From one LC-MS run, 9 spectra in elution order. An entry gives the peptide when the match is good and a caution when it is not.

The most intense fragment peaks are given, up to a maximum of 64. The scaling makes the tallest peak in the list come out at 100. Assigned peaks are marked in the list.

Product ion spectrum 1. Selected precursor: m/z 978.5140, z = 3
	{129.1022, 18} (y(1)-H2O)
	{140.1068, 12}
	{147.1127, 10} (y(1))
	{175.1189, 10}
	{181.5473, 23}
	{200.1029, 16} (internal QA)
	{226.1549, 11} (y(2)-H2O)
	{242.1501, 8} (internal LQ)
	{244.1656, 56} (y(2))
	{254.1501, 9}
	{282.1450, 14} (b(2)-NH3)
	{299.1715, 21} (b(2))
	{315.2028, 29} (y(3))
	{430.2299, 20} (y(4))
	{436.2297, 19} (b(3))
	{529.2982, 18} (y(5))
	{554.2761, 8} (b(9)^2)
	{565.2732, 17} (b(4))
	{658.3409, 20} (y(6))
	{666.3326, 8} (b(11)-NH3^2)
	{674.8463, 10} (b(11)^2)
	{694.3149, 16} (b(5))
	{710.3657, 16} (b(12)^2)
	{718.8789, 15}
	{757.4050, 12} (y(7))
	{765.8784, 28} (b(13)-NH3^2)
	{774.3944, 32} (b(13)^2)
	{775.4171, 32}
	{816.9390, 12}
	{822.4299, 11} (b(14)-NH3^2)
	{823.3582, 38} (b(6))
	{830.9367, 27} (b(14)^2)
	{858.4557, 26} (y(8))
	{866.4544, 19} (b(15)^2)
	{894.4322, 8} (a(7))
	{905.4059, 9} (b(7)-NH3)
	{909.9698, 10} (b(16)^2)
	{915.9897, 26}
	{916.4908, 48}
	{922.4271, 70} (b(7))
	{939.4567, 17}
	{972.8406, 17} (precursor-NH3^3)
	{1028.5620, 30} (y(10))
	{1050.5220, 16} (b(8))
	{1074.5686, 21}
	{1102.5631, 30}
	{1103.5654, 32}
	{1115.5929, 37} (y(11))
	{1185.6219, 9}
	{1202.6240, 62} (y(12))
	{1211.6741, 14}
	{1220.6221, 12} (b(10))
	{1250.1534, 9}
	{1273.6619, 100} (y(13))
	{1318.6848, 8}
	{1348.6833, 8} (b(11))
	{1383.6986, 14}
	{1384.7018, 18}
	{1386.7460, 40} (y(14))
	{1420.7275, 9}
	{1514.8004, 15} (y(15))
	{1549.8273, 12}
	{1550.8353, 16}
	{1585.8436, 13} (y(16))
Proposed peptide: [+56.0262]-KNHEEEVKGLQAQIASSGLTVEVDAPK
Estimated confidence: 70%
Also possible: K[+56.0262]NHEEEVKGLQAQIASSGLTVEVDAPK 15%
Positional isomers that this scan does not fully resolve.

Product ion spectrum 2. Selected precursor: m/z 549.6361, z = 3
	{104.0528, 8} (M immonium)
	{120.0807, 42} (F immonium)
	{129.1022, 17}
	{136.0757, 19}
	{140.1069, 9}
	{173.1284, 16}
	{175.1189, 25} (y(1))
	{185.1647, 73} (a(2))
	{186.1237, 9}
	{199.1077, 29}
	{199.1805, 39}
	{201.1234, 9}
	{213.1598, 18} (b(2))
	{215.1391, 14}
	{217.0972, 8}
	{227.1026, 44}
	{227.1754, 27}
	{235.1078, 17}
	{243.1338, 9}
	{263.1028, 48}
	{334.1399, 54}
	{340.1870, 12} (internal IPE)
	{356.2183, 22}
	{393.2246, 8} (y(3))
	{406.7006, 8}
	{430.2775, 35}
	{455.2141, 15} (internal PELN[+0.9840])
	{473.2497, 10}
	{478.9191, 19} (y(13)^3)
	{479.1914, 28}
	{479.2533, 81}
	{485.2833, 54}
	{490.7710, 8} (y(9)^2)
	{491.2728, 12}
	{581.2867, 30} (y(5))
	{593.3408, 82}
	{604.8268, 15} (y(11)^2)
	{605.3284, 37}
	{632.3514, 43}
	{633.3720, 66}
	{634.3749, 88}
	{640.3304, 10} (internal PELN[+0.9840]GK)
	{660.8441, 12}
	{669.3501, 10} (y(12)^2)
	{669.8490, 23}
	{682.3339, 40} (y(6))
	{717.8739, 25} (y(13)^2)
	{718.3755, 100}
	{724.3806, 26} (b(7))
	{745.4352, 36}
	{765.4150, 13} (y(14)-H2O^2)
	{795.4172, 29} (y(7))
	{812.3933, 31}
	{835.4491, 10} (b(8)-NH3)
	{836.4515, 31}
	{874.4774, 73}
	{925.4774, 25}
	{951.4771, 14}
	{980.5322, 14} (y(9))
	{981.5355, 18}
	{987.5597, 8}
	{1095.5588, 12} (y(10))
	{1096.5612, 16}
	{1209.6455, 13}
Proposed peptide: VIPELN[+0.9840]GKLTGMAFR
Estimated confidence: 90%
Also possible: VLPELN[+0.9840]GKLTGMAFR 10%
I/L variants: identical fragment masses.

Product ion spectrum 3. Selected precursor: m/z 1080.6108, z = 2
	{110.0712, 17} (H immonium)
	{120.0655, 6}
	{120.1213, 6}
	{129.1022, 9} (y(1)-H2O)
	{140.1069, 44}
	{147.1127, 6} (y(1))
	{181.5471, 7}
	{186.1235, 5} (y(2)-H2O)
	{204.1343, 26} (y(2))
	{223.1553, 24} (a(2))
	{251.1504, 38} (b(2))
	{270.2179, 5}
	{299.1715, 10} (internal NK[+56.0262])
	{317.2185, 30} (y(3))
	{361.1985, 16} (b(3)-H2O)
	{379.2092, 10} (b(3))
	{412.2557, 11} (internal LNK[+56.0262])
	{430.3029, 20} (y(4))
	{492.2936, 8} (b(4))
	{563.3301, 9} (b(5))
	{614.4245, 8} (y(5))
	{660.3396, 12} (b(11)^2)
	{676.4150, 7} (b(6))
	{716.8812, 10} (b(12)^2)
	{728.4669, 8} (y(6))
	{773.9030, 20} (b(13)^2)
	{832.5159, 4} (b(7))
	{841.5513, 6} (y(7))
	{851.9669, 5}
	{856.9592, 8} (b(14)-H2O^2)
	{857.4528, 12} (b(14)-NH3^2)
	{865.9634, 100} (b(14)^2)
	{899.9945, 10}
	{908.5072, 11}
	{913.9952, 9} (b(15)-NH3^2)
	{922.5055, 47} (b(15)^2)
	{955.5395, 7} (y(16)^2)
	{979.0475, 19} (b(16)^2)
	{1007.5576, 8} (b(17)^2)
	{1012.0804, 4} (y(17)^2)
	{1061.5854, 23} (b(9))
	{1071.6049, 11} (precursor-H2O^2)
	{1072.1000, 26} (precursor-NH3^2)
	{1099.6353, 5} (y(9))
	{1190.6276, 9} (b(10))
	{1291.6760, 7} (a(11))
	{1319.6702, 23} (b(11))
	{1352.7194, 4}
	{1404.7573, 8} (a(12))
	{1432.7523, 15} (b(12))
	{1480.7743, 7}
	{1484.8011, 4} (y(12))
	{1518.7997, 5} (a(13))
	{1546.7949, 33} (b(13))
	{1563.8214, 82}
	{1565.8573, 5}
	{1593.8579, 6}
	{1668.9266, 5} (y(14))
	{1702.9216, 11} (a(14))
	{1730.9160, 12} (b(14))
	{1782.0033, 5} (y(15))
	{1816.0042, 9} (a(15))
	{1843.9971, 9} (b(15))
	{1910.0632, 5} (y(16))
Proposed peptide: HLQLAIRNDEELNK[+56.0262]LLGK
Estimated confidence: 90%
Also possible: none

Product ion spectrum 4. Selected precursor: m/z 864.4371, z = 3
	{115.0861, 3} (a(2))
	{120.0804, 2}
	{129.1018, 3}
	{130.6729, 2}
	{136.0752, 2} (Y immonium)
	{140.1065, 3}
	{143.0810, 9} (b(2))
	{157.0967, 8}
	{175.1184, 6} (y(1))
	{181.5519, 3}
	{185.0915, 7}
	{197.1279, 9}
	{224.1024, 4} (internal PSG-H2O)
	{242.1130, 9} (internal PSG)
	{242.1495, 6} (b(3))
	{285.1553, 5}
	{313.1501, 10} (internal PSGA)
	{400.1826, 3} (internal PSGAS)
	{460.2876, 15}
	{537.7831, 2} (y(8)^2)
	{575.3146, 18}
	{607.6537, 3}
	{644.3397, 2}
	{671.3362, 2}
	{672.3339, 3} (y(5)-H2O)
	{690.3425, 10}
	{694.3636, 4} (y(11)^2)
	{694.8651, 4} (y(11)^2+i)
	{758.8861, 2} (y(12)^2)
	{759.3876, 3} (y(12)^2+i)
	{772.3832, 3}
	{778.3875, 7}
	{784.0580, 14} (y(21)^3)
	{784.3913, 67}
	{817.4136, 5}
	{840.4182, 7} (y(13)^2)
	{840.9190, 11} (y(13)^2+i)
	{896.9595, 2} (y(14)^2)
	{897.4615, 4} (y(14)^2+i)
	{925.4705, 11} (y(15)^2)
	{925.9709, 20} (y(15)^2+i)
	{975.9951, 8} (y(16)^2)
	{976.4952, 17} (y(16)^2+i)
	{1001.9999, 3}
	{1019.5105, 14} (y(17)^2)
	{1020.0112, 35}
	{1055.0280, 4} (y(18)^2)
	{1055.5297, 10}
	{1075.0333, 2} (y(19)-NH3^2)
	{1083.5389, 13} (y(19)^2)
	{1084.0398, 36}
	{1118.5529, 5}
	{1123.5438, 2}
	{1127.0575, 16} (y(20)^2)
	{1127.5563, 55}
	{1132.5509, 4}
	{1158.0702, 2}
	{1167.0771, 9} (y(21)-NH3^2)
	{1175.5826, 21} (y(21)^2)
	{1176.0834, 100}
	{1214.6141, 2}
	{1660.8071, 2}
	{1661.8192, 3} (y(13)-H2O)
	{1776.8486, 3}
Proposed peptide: AAVPSGASTGIYEALELRDNDK[+57.0215]TR
Estimated confidence: 60%
Also possible: AAVPSGASTGIYEALELRDND[+57.0215]KTR 10%; something unlisted 30%
Positional isomers that this scan does not fully resolve.

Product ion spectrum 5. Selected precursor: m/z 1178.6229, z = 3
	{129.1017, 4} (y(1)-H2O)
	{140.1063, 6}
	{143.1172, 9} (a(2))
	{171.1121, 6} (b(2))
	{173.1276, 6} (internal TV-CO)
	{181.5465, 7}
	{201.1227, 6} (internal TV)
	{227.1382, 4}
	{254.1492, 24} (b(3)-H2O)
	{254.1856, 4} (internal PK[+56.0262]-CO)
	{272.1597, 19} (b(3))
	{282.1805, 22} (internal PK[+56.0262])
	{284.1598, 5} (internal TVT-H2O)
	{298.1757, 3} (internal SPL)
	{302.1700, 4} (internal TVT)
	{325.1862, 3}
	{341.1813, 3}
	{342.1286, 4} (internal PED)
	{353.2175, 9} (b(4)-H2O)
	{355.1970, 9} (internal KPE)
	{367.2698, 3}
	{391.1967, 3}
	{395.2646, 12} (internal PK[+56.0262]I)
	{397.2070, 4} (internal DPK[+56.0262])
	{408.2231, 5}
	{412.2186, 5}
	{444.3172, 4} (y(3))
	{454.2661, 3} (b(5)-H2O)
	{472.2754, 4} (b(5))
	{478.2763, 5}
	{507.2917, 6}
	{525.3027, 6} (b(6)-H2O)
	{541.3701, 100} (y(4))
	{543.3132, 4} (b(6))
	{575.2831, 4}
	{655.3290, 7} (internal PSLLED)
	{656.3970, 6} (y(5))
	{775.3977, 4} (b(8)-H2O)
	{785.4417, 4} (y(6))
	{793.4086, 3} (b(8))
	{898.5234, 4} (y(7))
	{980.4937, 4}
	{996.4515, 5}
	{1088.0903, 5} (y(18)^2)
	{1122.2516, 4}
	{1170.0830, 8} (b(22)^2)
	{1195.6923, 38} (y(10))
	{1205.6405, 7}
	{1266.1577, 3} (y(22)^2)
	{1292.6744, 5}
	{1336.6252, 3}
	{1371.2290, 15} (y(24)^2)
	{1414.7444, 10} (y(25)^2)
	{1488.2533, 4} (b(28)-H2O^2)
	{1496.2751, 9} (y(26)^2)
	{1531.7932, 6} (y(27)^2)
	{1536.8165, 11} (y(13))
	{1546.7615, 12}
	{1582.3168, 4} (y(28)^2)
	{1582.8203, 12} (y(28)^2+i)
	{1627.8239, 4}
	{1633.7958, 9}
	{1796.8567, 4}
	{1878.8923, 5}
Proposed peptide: GITVTAYSPLGSPDRPWAKPEDPSLLEDPK[+56.0262]IK
Estimated confidence: 85%
Also possible: something unlisted 15%

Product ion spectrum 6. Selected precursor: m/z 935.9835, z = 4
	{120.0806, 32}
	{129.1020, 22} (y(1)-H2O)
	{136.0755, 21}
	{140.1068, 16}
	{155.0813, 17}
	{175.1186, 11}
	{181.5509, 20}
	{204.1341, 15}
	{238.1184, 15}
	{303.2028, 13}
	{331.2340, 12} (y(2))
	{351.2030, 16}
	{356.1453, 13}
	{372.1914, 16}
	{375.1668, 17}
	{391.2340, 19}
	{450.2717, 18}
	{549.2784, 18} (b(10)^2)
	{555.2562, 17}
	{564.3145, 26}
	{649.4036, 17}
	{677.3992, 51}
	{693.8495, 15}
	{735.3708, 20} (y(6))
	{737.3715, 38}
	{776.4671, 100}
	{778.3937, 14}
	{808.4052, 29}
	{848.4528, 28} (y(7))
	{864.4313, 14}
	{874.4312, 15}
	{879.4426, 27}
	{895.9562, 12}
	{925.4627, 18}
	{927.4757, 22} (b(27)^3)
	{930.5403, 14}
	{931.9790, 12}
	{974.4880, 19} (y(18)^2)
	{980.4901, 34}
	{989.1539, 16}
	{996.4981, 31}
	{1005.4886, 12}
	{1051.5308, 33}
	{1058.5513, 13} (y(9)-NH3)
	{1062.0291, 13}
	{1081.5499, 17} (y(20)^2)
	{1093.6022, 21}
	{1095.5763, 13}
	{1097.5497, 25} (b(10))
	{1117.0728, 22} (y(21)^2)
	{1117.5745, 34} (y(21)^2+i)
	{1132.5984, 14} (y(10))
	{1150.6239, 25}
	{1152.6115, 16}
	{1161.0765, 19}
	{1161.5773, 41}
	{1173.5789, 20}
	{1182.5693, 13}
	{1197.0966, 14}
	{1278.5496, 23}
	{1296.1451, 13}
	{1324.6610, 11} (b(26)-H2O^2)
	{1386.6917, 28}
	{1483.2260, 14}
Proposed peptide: QSKPVTTPEEIAQVATISAN[+0.9840]GDKEIGNIISDAMK[+56.0262]K
Estimated confidence: 40%
Also possible: something unlisted 60%

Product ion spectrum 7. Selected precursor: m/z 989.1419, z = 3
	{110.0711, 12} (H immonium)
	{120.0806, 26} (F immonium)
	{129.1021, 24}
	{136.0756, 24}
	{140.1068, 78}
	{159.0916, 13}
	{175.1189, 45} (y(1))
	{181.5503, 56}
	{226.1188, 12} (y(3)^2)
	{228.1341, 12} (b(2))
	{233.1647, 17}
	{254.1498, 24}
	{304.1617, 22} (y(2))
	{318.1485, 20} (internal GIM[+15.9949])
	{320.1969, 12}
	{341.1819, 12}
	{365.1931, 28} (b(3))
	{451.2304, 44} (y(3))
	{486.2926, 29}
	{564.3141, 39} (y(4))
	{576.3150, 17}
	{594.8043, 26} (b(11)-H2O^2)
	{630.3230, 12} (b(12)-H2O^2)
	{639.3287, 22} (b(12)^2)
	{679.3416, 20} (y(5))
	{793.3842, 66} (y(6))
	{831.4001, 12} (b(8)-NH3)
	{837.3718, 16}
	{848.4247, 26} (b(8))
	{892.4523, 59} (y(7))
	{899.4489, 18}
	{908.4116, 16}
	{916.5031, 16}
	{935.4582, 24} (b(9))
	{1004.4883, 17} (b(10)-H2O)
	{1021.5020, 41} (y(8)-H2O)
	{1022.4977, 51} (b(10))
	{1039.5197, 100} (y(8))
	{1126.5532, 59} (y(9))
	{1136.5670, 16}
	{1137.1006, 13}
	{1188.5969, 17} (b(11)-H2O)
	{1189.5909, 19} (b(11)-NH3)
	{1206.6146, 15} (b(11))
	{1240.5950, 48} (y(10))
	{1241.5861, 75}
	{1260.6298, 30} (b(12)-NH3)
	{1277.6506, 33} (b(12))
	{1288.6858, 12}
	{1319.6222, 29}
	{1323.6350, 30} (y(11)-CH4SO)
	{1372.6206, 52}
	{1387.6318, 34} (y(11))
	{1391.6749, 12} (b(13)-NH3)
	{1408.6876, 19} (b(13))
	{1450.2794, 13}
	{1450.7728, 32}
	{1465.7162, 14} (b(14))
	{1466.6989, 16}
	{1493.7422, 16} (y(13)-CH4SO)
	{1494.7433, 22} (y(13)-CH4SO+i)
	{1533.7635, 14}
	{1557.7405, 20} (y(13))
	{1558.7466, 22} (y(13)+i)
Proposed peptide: QVHPDTGISSK[+56.0262]AMGIM[+15.9949]NSFVNDIFER
Estimated confidence: 90%
Also possible: none

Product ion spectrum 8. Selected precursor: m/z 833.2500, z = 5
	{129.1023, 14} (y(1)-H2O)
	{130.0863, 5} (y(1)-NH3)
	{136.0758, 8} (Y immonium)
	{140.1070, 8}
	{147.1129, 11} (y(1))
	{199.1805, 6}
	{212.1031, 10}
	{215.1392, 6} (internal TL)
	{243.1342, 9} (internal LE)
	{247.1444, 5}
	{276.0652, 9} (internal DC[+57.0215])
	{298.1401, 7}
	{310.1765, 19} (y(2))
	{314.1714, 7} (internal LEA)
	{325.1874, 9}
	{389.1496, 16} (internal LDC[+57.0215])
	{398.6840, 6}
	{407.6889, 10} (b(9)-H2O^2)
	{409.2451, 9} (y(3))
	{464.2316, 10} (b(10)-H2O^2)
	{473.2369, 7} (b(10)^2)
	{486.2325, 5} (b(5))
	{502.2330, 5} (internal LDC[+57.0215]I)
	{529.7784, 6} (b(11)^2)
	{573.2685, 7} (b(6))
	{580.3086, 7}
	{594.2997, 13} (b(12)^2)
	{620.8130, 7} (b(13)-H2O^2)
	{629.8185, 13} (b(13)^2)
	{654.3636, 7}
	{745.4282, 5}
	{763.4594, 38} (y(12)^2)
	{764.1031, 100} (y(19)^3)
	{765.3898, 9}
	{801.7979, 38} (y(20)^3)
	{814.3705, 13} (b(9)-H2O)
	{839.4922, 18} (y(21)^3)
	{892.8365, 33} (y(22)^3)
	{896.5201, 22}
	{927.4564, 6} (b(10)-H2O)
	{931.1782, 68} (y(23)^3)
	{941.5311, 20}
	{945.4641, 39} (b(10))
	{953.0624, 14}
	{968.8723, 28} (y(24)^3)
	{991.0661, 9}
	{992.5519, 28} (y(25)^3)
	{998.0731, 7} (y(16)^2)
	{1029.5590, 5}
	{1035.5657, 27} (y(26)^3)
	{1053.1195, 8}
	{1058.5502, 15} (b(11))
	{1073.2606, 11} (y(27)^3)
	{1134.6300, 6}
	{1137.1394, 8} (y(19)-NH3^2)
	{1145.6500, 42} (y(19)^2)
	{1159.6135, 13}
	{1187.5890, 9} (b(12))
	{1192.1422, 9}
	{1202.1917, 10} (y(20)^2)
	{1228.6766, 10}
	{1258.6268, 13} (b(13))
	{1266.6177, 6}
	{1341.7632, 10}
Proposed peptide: KDGNASGTTLLEALDC[+57.0215]ILPPTRPTDK[+56.0262]PLRLPLQDVYK
Estimated confidence: 40%
Also possible: something unlisted 60%

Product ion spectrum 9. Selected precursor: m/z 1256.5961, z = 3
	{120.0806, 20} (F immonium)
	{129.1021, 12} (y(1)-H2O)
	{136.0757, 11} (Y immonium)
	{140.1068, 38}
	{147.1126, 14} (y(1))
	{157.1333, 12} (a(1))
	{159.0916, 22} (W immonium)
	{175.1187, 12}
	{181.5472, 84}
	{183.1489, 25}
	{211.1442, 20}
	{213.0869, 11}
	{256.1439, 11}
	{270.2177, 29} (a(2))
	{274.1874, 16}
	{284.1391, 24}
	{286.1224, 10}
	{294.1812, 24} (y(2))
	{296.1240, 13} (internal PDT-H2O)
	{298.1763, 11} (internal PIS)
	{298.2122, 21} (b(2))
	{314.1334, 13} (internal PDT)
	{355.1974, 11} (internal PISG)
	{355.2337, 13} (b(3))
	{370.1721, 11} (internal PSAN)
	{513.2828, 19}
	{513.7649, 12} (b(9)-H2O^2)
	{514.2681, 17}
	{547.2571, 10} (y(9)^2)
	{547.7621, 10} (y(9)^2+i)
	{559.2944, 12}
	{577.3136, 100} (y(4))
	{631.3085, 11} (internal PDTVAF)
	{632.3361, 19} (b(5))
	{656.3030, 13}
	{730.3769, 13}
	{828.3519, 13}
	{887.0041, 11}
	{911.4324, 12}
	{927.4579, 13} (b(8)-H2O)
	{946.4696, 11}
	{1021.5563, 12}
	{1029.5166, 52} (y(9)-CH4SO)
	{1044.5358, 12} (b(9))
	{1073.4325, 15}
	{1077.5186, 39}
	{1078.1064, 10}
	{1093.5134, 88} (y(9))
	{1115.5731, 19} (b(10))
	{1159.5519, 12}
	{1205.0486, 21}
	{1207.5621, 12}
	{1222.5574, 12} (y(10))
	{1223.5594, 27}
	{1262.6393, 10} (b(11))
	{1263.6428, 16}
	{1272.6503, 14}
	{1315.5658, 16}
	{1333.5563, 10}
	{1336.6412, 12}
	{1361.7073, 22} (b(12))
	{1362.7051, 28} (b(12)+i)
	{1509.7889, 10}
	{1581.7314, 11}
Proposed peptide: K[+56.0262]IGYNPDTVAFVPISGWNGDNMLEPSANM[+15.9949]PWFK
Estimated confidence: 40%
Also possible: something unlisted 60%

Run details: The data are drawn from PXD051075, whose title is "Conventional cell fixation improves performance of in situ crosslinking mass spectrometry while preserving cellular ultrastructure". The study covers Escherichia coli and Homo sapiens. Recorded for this sample: strain: A549; material: cells; treatment: no fixation; dose: 1 mM labeling reagent; time: 30 min labeling; medium: Ham's F-12K with 10% FBS. Proteins were digested with trypsin. MS instrument: Orbitrap Eclipse | fragmentation: HCD.